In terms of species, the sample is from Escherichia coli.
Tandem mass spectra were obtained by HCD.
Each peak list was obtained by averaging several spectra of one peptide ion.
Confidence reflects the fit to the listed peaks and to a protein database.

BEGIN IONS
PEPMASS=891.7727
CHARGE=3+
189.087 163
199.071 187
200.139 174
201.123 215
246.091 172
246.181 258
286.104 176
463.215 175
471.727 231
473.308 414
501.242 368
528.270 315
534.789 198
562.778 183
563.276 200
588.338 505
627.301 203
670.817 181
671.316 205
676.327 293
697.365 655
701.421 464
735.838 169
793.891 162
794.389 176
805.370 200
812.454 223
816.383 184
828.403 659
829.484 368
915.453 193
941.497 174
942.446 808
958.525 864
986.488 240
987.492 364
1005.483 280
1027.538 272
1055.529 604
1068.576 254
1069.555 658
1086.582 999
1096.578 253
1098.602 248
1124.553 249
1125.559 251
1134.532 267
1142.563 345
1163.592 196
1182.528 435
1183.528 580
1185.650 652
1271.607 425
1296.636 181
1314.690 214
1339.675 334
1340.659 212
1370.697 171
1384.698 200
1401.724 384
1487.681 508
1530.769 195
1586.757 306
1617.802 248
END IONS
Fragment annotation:
b2-NH3: 199.071
internal LS: 201.123
internal MN: 246.091
y2: 246.181
b8-NH3^2: 463.215
b8^2: 471.727
y4: 473.308
b4: 501.242
b9^2: 528.270
b10-H2O^2: 562.778
b10-NH3^2: 563.276
y5: 588.338
b11-H2O^2: 627.301
b12-H2O^2: 670.817
b12-NH3^2: 671.316
b6: 697.365
y6: 701.421
b13-NH3^2: 735.838
y7-NH3: 812.454
b7: 828.403
y7: 829.484
y8-NH3: 941.497
b8: 942.446
y8: 958.525
a9: 1027.538
b9: 1055.529
y9-H2O: 1069.555
b10-H2O: 1124.553
b10-H2O 13C: 1125.559
b10: 1142.563
b11: 1271.607
y12-H2O: 1384.698
b13: 1487.681
b14: 1586.757
Top candidate: TNREPVMNLSESEVQ[Deamidated]EQLDNLVK [fairly high]
Formula: C111H185N31O43S
Explained intensity: 58%
Protein: UPF0502 protein YceH (yceH, P29217)
Order not shown by the fragments: T1-E4, P5-V6, S12-E13, N20-L21, V22-K23